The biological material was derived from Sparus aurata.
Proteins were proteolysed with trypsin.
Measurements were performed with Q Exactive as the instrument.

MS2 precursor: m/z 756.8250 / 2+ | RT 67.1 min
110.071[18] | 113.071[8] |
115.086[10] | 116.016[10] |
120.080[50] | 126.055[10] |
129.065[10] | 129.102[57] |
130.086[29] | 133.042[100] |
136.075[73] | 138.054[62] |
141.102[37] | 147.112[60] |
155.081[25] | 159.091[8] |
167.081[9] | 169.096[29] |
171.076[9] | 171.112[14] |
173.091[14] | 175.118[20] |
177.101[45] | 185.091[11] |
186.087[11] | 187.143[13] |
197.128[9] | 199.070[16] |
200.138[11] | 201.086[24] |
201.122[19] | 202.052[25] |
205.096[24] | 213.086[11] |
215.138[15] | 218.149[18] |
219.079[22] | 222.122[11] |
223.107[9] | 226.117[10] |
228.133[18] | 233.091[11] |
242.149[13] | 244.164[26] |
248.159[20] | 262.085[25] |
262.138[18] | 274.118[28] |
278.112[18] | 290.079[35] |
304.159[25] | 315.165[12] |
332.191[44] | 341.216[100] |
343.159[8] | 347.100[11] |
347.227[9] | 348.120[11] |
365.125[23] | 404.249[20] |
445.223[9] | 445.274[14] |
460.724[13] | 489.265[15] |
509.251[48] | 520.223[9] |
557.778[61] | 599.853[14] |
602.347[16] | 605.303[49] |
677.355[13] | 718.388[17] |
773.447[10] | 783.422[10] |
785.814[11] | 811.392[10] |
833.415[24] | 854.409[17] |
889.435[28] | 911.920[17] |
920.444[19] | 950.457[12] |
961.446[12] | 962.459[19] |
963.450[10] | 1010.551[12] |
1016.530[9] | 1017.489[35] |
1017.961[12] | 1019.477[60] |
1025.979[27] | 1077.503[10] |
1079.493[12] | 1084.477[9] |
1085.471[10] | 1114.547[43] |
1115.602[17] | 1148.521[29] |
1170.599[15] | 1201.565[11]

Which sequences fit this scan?
- GFC(cam)EGEDIC(cam)INAK (confidence 0.99)

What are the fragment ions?
imm. C(cam) (133.042), y1 (147.112), y9 (1019.477), y1-H2O (129.102), imm. F (120.080), y5 (605.303), a2 (177.101), y3 (332.191), y1-NH3 (130.086), y10 (1148.521), y7 (833.415), b2 (205.096), b3 (365.125), y2-NH3 (201.122), y8 (962.459), y2 (218.149), y6 (718.388), y4 (445.274), y3-NH3 (315.165), int C(cam)EG (347.100), y2-H2O (200.138)

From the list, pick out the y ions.
y1, y2, y3, y4, y5, y6, y7, y8, y9 and y10.

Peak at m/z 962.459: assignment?
m/z 962.459 is assigned as y8, that is, the last 8 residues (EDICINAK), charge 1+.